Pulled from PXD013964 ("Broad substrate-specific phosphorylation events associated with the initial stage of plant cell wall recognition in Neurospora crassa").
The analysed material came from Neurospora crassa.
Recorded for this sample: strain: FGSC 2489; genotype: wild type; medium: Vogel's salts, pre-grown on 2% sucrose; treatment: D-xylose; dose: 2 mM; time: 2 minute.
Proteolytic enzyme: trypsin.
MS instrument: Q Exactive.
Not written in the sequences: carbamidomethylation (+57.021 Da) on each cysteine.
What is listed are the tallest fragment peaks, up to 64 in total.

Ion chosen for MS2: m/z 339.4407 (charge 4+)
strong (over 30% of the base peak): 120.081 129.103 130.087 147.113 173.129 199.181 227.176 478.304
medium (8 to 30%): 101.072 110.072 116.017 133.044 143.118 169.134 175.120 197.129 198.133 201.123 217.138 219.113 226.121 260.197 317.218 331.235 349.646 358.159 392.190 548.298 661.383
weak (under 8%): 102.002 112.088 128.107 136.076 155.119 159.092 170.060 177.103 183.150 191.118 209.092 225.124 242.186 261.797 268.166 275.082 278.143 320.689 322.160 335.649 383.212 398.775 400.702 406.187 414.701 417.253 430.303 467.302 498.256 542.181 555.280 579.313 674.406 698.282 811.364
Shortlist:
1. CGGFHRLPLGIK, probability 99%
Formula: C61H99N19O14S; Theoretical neutral mass: 1353.7340 Da; Error: -0.2 ppm; Backbone bonds with an ion: 9 of 11; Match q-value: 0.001
Fragment matches: immonium H at 110.072, immonium R-NH3 at 112.088, immonium F at 120.081, y1-H2O at 129.103, y1-NH3 at 130.087, a1 at 133.044, y1 at 147.113, y2-H2O at 242.186, y2 at 260.197, internal PLG at 268.166, b3 at 275.082, y3 at 317.218, b6-NH3^2+ at 349.646, b6^2+ at 358.159, y7^2+ at 398.775, b7-NH3^2+ at 406.187, b7^2+ at 414.701, y4 at 430.303, y8^2+ at 467.302, internal GFHR at 498.256, b6-NH3 at 698.282, b7-NH3 at 811.364